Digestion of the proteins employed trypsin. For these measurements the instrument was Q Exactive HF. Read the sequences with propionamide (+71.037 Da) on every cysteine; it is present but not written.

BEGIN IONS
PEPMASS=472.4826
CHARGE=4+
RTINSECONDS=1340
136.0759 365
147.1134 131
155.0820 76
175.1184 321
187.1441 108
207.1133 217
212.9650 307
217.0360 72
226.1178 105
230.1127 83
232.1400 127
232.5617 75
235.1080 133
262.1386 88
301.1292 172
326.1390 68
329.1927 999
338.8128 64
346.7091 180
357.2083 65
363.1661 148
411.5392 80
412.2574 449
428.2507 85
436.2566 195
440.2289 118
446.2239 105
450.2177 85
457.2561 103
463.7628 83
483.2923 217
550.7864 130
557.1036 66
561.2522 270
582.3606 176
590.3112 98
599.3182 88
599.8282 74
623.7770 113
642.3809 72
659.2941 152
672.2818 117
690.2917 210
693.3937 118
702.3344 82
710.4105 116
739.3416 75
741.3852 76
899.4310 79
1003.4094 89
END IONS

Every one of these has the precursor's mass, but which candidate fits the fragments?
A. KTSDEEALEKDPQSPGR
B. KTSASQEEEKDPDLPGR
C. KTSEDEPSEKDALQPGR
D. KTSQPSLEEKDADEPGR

C, i.e. KTSEDEPSEKDALQPGR. Ion matches (b and y): 6 for A, 3 for B, 12 for C and 3 for D.

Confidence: near certain
Peak assignments: [(175.1184, "y1+"), (232.1400, "y2+"), (329.1927, "y3+"), (428.2507, "internal-KDAL"), (440.2289, "y4-NH3+"), (446.2239, "b4+"), (457.2561, "y4+"), (550.7864, "y10++"), (561.2522, "b5+"), (590.3112, "y11-H2O++"), (599.3182, "y11++"), (623.7770, "b11++"), (659.2941, "b12++"), (672.2818, "b6-H2O+"), (690.2917, "b6+"), (1003.4094, "b9+")]